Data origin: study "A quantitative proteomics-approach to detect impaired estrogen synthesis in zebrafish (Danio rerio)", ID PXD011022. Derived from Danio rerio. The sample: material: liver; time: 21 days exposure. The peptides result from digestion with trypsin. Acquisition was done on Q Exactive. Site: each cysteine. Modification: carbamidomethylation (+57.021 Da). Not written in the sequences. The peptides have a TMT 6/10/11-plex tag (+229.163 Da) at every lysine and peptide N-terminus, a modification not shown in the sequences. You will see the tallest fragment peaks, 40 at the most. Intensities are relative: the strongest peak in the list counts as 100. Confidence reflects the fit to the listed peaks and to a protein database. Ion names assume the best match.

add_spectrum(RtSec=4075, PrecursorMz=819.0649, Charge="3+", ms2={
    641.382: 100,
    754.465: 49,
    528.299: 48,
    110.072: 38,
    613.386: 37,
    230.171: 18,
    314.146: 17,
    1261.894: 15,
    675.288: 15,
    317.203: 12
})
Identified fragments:
* 314.146 = y3
* 317.203 = b1
* 528.299 = b3
* 641.382 = b4
* 754.465 = b5
* 613.386 = a4
* 110.072 = immonium H
* 230.171 = cleaved tag
Match: SPNIILSDANMEEAVEQAHSA
How sure: fairly high
Modified residues: only the fixed ones
Precursor mass error: -7.0 ppm
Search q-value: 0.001
Organism: Danio rerio
Observed mass: 2454.173 Da
Cleavage: one end was not made by the enzyme